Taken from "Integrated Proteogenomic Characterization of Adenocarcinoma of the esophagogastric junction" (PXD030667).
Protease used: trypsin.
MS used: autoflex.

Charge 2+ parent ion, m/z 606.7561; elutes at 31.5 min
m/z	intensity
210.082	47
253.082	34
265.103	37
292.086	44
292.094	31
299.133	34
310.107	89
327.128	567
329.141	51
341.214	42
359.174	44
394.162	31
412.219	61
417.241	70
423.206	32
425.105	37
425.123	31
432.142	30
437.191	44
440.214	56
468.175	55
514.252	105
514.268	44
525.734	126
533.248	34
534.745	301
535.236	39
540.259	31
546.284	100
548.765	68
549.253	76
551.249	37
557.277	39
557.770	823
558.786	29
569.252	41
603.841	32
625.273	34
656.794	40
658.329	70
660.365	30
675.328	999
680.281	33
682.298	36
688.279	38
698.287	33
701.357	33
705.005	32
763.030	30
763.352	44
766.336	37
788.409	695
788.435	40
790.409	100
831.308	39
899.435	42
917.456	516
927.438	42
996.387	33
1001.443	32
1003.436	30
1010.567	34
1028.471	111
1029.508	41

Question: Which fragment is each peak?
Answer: 327.128 -> b3-98, 417.241 -> y3, 425.105 -> b3, 440.214 -> b4-98, 514.252 -> y8-18^2+, 546.284 -> y4, 557.770 -> precursor-98^2+, 569.252 -> b5-98, 675.328 -> y5, 788.409 -> y6, 899.435 -> y7-18, 917.456 -> y7

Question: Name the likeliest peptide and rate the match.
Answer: S[+79.9663]QEIEELER
Confidence: 99%
Competing matches: n/a

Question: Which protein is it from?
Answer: CBP80/20-dependent translation initiation factor (CTIF, O43310), residues 18 to 26.

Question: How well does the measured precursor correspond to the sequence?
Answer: Calculation gives m/z 606.7608, hence an error of -7.8 ppm.